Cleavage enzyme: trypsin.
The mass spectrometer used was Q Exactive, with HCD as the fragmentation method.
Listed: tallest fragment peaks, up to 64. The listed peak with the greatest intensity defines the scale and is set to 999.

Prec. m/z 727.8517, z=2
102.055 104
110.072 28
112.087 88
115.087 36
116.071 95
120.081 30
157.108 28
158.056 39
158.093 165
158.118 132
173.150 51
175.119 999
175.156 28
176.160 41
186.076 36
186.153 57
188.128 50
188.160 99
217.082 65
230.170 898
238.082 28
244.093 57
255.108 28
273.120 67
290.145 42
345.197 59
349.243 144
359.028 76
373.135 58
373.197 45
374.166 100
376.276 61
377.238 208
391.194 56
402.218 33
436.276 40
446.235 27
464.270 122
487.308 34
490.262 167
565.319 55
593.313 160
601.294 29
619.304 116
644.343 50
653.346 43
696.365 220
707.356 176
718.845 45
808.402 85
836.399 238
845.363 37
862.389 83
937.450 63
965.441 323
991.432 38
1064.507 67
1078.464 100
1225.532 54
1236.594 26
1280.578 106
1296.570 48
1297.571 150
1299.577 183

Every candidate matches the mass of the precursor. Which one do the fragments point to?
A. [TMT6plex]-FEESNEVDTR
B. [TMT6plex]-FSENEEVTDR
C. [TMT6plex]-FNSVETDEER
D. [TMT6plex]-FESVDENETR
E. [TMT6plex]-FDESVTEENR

Option B: [TMT6plex]-FSENEEVTDR. The matched b and y ions number 10 for A, 16 for B, 4 for C, 6 for D and 4 for E.

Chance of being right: 99%
Fragment ions: immonium E = 102.055; immonium R-NH3 = 112.087; immonium F = 120.081; y1-H2O = 157.108; y1-NH3 = 158.093; y1 = 175.119; int(SE) = 217.082; intact tag = 230.170; int(EN) = 244.093; y2-NH3 = 273.120; y2 = 290.145; a1 = 349.243; int(ENE) = 373.135; y3-NH3 = 374.166; b1 = 377.238; y3 = 391.194; a2 = 436.276; b2 = 464.270; y4 = 490.262; a3 = 565.319; b3 = 593.313; y5-H2O = 601.294; y5 = 619.304; b4 = 707.356; parent-H2O(2+) = 718.845; a5 = 808.402; b5 = 836.399; y7-NH3 = 845.363; y7 = 862.389; a6 = 937.450; b6 = 965.441; y8 = 991.432; b7 = 1064.507; y9 = 1078.464; b9 = 1280.578